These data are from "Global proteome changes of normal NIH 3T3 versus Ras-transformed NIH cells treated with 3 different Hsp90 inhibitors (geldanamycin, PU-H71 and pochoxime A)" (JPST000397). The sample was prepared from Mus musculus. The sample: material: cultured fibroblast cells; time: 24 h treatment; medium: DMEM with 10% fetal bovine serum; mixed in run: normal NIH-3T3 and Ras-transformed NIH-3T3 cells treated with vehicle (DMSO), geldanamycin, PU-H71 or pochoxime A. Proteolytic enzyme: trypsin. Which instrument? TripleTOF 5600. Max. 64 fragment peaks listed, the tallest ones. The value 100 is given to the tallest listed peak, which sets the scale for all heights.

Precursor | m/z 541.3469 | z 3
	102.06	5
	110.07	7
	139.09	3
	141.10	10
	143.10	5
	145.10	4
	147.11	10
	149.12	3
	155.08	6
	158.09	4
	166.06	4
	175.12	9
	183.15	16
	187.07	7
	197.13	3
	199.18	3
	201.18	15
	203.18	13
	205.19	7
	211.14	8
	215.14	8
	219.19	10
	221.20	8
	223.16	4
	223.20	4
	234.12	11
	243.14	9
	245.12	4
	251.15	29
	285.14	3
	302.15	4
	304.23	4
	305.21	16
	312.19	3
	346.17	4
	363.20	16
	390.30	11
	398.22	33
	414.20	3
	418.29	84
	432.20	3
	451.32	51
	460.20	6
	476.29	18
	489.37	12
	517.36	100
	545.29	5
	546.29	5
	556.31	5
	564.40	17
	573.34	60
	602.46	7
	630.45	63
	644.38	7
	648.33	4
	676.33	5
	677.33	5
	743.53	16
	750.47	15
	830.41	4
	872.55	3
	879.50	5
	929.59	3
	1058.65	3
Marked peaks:
* 451.32 = y1 +K[iTRAQ8plex]
* 564.40 = y2 +L
* 750.47 = y4 +GE
* 879.50 = y5 +E
* 418.29 = b1 +[iTRAQ8plex]-L
* 517.36 = b2 +V
* 630.45 = b3 +I
* 743.53 = b4 +L
* 929.59 = b6 +EG
* 1058.65 = b7 +E
* 390.30 = a1
* 489.37 = a2
* 602.46 = a3
* 102.06 = Imm-E
* 305.21 = tag ion
Best match: [iTRAQ8plex]-LVILEGELK[iTRAQ8plex] (confidence 0.99)
Formula: C61[13C]14H132N16[15N]2O20 | Calculated monoisotopic mass: 1621.0276 Da | Precursor error: -5.4 ppm | Intensity explained: 49% | Bond coverage: 8 of 8 | Protein match: Tropomyosin alpha-4 chain (Tpm4, Q6IRU2) | Protein's organism: Mus musculus | Neutral mass: 1621.019 Da